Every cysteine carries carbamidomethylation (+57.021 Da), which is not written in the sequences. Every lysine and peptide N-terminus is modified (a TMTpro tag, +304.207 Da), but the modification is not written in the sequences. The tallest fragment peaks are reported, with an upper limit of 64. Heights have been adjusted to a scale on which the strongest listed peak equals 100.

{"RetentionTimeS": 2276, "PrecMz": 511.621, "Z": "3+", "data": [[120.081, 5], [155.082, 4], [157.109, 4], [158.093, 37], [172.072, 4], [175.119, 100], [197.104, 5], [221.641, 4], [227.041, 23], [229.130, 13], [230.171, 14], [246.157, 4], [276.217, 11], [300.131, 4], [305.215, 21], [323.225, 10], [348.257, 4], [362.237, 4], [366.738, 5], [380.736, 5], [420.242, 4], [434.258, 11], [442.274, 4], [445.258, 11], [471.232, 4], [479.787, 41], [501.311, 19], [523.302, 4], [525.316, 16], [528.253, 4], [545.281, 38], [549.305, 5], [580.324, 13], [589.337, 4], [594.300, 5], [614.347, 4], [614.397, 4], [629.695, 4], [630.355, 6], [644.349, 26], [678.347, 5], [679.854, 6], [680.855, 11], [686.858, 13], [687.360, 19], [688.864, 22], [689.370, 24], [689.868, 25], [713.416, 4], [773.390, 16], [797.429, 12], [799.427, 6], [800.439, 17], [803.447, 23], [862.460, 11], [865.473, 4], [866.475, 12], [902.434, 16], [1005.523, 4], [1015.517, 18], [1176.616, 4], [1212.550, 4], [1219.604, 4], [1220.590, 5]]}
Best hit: GRLEEVGNQAR
Probability correct: 0.99
Monoisotopic mass: 1531.8391 Da
Share of listed intensity explained: 47%
Peak labels:
175.119,y1
246.157,y2
545.281,y5
644.349,y6
773.390,y7
902.434,y8
1015.517,y9
362.237,b1
380.736,b4++
445.258,b5++
523.302,b7++
580.324,b8++
157.109,y1-H2O
158.093,y1-NH3
229.130,y2-NH3
471.232,y4-NH3
528.253,y5-NH3
501.311,b2-NH3
614.397,b3-NH3
172.072,int(GN)
300.131,int(GNQ)
305.215,tag ion

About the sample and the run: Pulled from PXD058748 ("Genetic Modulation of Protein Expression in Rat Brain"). The sample was prepared from Rattus norvegicus. The sample: material: whole brain. The proteins were cleaved with trypsin. The instrument in this experiment was Orbitrap Fusion; ions were fragmented by HCD.